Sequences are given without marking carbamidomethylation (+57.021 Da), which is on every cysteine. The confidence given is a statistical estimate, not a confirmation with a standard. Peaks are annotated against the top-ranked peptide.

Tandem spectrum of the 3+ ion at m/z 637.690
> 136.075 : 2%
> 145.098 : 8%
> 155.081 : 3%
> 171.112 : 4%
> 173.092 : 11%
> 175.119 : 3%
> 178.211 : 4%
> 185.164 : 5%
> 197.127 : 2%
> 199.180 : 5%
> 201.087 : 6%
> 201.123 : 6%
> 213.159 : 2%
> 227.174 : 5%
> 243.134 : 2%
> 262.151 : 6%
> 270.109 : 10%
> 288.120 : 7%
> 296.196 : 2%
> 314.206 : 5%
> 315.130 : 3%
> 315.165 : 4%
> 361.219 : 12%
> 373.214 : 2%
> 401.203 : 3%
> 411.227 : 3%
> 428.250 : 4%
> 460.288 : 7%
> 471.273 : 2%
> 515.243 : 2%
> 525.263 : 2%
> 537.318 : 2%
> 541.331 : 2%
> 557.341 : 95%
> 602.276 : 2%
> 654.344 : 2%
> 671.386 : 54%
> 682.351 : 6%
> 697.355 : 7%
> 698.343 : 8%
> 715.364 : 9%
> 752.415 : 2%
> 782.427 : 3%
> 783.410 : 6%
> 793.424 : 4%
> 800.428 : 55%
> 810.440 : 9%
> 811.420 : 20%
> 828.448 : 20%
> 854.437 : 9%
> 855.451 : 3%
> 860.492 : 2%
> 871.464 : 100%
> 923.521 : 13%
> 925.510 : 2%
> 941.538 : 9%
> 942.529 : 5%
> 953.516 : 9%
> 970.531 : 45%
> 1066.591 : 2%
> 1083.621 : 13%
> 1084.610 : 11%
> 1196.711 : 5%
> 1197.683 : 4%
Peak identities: y1 +R at 175.119, y2 +S at 262.151, y3 +V at 361.219, y4 +V at 460.288, y5 +P at 557.341, y6 +N at 671.386, y7 +E at 800.428, y8 +A at 871.464, y9 +V at 970.531, y10 +L at 1083.621, y11 +L at 1196.711, b2 +AT at 173.092, b3 +D at 288.120, b4 +L at 401.203, b5 +N at 515.243, b6 +S at 602.276, b7 +L at 715.364, b8 +L at 828.448, b9 +L at 941.538, y7-NH3 at 783.410, y8-NH3 at 854.437, y9-NH3 at 953.516, y10-NH3 at 1066.591, b2-H2O at 155.081, b3-H2O at 270.109, b7-H2O at 697.355, b7-NH3 at 698.343, b8-H2O at 810.440, b8-NH3 at 811.420, b9-H2O at 923.521, a2 at 145.098, int VA at 171.112, int LV-CO at 185.164, int PV at 197.127, int LL-CO at 199.180, int AE at 201.087, int SL at 201.123, int LV at 213.159, int LL at 227.174, int PVV at 296.196, int SLL at 314.206, int AEN at 315.130, int LNS at 315.165, int LNSL at 428.250
Likeliest peptide: ATDLNSLLLVAENPVVSR, probability 99%
Modifications: none
Formula: C83H143N23O28
Calculated mass: 1910.0473 Da
Source protein: FAST kinase domain-containing protein 4 (LOC113493386, A0A7E5VFX6)
Residues: 98-115
Measured neutral mass: 1910.048 Da

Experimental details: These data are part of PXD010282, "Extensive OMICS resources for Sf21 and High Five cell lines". Organisms in this study: Spodoptera frugiperda and Trichoplusia ni. Sample conditions: strain: High Five; material: cells; extract: tryptic peptides, high pH reversed-phase prefractionated; method: MaxQuant Andromeda peak list, HCD FTMS. Peptides were generated by digestion with trypsin. Charge deconvolution was applied to those fragments whose charge was readable.